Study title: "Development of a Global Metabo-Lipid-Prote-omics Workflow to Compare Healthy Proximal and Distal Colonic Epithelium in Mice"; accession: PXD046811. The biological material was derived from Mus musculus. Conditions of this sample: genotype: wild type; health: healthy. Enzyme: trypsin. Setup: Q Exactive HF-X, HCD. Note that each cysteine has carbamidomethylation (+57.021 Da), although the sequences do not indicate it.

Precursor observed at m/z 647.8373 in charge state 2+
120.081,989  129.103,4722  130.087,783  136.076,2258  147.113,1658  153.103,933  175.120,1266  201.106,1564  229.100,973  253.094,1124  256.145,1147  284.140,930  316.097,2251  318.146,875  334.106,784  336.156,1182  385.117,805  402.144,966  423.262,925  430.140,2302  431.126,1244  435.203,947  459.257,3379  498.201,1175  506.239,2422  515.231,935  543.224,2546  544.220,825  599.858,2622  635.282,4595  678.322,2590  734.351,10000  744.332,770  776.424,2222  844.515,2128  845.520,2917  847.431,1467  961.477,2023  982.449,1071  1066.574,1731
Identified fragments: 147.113 = y1+ +K, 1066.574 = y9+, 229.100 = b2+ +PM, 129.103 = y1-H2O+, 130.087 = y1-NH3+, 201.106 = a2+, 136.076 = Imm-Y
ID: PMTVYRPAMTK (0.45); alternatively other (0.55)